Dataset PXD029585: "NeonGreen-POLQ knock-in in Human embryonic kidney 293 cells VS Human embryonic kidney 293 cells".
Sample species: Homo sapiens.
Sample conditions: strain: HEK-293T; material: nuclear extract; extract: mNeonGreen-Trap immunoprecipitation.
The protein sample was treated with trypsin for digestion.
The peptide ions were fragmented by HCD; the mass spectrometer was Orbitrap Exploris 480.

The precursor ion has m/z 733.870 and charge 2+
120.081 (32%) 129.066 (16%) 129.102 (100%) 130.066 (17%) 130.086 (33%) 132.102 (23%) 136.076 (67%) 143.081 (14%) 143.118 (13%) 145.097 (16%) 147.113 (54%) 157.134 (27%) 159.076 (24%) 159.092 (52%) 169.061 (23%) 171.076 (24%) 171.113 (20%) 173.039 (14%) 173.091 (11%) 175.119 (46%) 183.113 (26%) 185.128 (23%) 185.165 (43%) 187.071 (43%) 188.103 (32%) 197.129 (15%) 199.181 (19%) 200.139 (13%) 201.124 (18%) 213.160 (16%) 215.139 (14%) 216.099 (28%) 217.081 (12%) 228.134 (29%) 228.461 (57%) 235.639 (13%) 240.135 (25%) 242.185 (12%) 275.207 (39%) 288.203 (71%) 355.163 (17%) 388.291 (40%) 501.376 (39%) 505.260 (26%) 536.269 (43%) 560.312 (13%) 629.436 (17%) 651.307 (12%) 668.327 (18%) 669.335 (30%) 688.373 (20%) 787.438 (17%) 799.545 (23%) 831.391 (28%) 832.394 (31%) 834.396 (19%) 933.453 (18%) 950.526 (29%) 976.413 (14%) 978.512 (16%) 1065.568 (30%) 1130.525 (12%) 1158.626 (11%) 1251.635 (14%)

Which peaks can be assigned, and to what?
147.113,y1+ +K
275.207,y2+ +K
388.291,y3+ +L
501.376,y4+ +I
629.436,y5+ +Q
799.545,y7+ +GL
950.526,y8+ +C(triox)
1065.568,y9+ +D
1251.635,y10+ +W
216.099,b2+ +NT
129.102,y1-H2O+
130.086,y1-NH3+
668.327,y11-NH3++
188.103,a2+
159.092,W immonium

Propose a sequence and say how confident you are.
NTWDC(triox)GLQILKK (90%)

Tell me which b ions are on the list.
b2.

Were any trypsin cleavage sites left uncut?
Count: 1. Location: after K11.

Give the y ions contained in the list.
y1, y2, y3, y4, y5, y7, y8, y9 and y10.

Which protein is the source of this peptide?
Tricarboxylate transport protein, mitochondrial (SLC25A1, P53007), residues 258 to 269.